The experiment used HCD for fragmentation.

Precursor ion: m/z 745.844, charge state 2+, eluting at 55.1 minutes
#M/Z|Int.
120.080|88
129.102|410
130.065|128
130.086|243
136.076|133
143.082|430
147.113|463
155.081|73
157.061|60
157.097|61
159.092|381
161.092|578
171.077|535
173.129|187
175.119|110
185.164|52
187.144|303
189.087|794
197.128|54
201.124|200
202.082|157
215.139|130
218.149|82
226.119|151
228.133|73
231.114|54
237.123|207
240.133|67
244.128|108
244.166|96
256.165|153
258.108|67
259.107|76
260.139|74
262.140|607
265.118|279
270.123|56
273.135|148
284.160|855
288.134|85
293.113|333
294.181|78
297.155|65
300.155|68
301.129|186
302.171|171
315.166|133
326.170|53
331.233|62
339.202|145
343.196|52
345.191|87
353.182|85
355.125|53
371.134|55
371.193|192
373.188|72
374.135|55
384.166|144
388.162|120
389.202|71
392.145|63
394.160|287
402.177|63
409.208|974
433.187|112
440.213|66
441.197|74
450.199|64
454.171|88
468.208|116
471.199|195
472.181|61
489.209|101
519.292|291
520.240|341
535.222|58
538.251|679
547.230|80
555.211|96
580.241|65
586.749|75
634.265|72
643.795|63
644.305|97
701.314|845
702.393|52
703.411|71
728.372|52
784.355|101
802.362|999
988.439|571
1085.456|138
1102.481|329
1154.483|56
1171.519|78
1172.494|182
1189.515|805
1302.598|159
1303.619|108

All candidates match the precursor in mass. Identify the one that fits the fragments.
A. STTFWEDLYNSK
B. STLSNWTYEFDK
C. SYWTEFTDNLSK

The peptide is STLSNWTYEFDK (B). Match counts for b and y ions: 3 for A, 13 for B and 1 for C.

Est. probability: 0.99
Fragment matches: y6 802.362 | y3 409.208 | b3-H2O 284.160 | y5 701.314 | y9 1189.515 | b2 189.087 | y4 538.251 | y2 262.140 | a2 161.092 | y7 988.439 | b2-H2O 171.077 | y1 147.113 | y1-H2O 129.102 | immonium W 159.092 | y4-H2O 520.240 | YE internal 293.113 | y8 1102.481 | TL-CO internal 187.144 | TYE internal 394.160 | TY internal 265.118 | y1-NH3 130.086 | TY-CO internal 237.123 | LS internal 201.124 | b4-H2O 371.193 | LS-CO internal 173.129 | NW internal 301.129 | y9-NH3 1172.494 | b3 302.171 | y10 1302.598 | SN internal 202.082 | NW-CO internal 273.135 | NWT-H2O internal 384.166 | y8-NH3 1085.456 | immonium Y 136.076 | LSN internal 315.166 | TL internal 215.139 | SNW internal 388.162 | y2-H2O 244.128 | SNWT internal 489.209 | y6-H2O 784.355 | YEFD internal 555.211 | immonium F 120.080 | WT internal 288.134 | y9-NH3²⁺ 586.749 | WT-CO internal 260.139 | b4 389.202 | WTYE internal 580.241 | LSN-H2O internal 297.155 | EFD internal 392.145 | NWT internal 402.177 | WT-H2O internal 270.123 | EFD-H2O internal 374.135 | TL-H2O internal 197.128